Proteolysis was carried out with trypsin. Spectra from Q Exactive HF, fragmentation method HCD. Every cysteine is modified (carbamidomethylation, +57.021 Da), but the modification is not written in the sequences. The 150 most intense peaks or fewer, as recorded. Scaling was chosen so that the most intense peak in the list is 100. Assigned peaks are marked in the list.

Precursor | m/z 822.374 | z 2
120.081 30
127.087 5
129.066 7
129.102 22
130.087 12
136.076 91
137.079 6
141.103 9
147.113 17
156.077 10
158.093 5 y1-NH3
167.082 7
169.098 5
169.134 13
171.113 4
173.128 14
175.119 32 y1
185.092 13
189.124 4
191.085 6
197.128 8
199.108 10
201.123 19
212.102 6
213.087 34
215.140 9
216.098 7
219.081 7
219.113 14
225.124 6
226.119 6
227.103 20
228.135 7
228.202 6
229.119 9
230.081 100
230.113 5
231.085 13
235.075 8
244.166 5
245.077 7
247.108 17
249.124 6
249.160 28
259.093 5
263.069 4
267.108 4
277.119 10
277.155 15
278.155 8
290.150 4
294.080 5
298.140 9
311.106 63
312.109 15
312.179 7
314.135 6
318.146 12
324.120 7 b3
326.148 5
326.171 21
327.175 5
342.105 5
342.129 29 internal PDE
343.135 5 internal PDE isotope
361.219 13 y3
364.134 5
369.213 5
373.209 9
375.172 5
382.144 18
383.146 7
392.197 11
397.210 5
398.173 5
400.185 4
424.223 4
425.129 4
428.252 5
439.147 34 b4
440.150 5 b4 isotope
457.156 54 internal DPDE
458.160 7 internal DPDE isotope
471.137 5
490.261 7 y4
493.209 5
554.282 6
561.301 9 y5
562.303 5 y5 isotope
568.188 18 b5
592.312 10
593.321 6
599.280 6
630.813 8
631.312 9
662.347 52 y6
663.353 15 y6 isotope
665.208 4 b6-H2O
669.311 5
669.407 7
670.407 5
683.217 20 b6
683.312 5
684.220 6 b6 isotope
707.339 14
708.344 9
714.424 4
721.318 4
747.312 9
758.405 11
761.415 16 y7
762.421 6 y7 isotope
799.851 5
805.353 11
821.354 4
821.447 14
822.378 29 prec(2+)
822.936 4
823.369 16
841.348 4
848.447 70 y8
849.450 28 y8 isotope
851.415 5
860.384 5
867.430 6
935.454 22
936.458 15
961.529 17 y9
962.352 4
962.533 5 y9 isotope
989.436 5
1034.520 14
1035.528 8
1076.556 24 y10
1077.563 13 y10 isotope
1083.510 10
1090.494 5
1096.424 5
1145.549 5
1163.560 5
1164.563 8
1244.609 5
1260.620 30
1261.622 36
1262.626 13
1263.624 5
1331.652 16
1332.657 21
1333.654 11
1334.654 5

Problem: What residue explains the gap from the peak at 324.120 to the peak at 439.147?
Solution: They sit 115.027 apart, and that matches aspartate (D) (residue mass 115.027).

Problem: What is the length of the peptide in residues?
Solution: A total of 15 residues.

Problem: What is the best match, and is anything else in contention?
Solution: [-17.0265]-QDPDEDISVTAESVR, probability 99%
Likely interfering peptide: YM[+15.9949]APEVLDDSINMK, 2+, precursor 821.38. Ions: y1 147.11, y2 278.16, b2 311.11, b3 382.14, y3 392.20, y5 592.31, y6 707.34, y8 935.45, y9 1034.52, y10 1163.56, y11 1260.62, y12 1331.65